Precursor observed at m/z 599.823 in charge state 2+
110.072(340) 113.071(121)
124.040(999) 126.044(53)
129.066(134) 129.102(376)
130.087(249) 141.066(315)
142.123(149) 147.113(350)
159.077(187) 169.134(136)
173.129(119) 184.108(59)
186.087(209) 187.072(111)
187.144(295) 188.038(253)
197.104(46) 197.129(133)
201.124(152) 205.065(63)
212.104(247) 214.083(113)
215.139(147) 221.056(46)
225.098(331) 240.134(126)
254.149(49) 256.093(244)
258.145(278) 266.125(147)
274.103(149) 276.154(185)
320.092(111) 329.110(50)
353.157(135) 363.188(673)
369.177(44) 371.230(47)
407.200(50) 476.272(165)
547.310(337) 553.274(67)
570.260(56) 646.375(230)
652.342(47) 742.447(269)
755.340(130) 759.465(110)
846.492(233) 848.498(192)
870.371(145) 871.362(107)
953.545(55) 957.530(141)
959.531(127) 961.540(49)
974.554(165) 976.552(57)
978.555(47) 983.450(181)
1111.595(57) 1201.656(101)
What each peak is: 147.11 y1, 276.15 y2, 363.19 y3, 476.27 y4, 547.31 y5, 646.38 y6, 759.47 y7, 846.49 y8, 974.55 y9, 225.10 b2, 353.16 b3, 553.27 b5, 652.34 b6, 129.10 y1-H2O, 130.09 y1-NH3, 258.15 y2-H2O, 371.23 y7-H2O++, 957.53 y9-NH3, 197.10 a2, 173.13 int SL-CO, 201.12 int SL, 266.13 int HQ, 110.07 imm H
Match: SHQSLVALSEK
Posterior probability: 99%
Modifications: none
Elemental formula: C51H87N15O18
Theoretical neutral mass: 1197.6354 Da
Matched intensity: 44%
Cleavages seen: 9 of 10
From protein: HAUS augmin-like complex subunit 1 (HAUS1, Q96CS2)
Observed mass: 1197.631 Da

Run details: The sample derives from Homo sapiens. MS2 fragmentation method: HCD.